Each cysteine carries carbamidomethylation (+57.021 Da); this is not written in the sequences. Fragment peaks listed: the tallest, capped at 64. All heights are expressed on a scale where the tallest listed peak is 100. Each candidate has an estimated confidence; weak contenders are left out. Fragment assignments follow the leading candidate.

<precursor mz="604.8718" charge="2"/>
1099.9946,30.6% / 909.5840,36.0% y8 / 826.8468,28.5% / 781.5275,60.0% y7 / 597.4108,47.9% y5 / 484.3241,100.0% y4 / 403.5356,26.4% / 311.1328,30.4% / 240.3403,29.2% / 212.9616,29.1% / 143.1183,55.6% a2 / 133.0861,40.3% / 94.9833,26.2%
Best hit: AVEQALLPLVR
Confidence in the match: high
Not ruled out: none close
PTMs: none; Calculated mass: 1207.7289 Da; Share of listed intensity explained: 55%; Cleavages seen: 4 of 10; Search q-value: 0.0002; Stretches of unproven order: A1-E3, A5-L6, P8-R11

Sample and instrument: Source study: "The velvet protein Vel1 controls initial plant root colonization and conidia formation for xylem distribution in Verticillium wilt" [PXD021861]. The analysed material came from Verticillium dahliae JR2. Experimental condition: strain: JR2; material: mycelium; medium: potato dextrose medium; time: 72 h growth; extract: GFP-Trap affinity pull-down. Cleavage enzyme: trypsin. Data were collected on Q Exactive HF. Charge deconvolution was applied to those fragments whose charge was readable.